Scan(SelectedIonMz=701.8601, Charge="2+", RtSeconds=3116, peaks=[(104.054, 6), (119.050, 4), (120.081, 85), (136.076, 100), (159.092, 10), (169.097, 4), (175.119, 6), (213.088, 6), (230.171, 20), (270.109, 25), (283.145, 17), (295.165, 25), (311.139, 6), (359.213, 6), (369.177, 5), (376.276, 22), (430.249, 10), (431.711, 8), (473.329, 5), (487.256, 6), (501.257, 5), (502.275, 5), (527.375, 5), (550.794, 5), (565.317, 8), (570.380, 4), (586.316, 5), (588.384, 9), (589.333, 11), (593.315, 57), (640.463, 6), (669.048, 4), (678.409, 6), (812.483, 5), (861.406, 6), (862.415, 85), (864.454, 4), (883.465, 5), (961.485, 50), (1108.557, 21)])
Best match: [TMT6plex]-EAYPGDVFYL, probability 99%
Modified residues: a TMT 6/10/11-plex tag on the N-terminus | Formula: C65[13C]4H96N11[15N]O19 | Theoretical neutral mass: 1401.7019 Da | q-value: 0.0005 | Precursor neutral mass: 1401.706 Da | Cleavage: one end was not made by the enzyme | Order taken from the database: P4-D6, Y9-L10
Labelled peaks: 120.08 -> immonium F; 136.08 -> immonium Y; 230.17 -> whole tag; 270.11 -> int(PGD); 283.15 -> int(FY-CO); 295.17 -> y2; 311.14 -> int(FY); 359.21 -> b1; 369.18 -> int(PGDV); 430.25 -> b2; 565.32 -> a3; 593.32 -> b3; 862.42 -> b6; 961.49 -> b7; 1108.56 -> b8

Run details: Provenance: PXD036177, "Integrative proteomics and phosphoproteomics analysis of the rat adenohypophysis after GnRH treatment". Biological source: Rattus norvegicus. Sample details: material: adenohypophysis; multiplexed conditions: negative control and GnRH (gonadorelin) treated. Peptides were generated by digestion with trypsin. How were the spectra acquired? On Q Exactive HF, using HCD.